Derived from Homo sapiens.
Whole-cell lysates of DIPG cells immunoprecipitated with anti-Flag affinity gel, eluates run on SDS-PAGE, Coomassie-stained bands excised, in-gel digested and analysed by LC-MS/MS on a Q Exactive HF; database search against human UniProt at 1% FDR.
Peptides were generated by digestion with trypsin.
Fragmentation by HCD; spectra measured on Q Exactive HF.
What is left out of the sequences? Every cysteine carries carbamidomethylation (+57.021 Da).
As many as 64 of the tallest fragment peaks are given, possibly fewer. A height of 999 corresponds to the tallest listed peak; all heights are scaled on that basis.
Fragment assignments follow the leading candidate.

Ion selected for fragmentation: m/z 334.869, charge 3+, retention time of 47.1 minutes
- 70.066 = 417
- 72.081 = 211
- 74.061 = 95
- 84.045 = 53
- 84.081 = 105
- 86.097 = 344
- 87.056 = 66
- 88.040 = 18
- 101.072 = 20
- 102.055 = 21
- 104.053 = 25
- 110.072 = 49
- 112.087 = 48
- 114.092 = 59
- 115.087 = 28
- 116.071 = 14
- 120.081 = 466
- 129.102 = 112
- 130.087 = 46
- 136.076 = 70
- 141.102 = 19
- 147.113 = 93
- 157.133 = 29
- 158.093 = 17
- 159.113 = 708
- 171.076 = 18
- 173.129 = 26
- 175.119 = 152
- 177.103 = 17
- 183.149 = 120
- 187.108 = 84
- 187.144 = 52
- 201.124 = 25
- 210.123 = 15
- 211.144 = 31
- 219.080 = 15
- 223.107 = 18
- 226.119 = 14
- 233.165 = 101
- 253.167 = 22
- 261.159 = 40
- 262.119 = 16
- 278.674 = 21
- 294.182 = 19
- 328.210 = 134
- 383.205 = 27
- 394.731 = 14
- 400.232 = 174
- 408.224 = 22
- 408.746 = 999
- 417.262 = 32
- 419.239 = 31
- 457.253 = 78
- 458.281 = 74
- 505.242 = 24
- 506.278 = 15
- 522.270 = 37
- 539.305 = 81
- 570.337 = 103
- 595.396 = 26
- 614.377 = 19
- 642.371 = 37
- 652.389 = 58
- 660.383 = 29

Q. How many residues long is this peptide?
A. Residue count: 8.

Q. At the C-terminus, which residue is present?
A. Arginine, symbol R.

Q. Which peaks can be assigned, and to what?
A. y6++ at 408.746; a2+ at 159.113; Imm-F at 120.081; Imm-P at 70.066; Imm-L/I at 86.097; Imm-V at 72.081; y3+ at 400.232; y1+ at 175.119; internal-FL-CO at 233.165; b2+ at 187.108; y4-NH3+ at 539.305; y7++ at 458.281; y5-NH3+ at 652.389; Imm-Q-NH3 at 84.045; Imm-R-NH3 at 112.087; internal-FL at 261.159; internal-FLR at 417.262; y3-NH3+ at 383.205; Imm-Q at 101.072; y1-NH3+ at 158.093; internal-PQ at 226.119

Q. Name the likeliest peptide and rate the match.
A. SVFLRPQR (confidence 98%)

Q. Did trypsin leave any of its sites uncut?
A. No, none.

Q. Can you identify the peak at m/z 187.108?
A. That's b2+ at m/z 187.108, in other words the first 2 residues (SV), charge 1+.

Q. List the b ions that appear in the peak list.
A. b2.

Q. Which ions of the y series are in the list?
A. y1, y3, y6 and y7.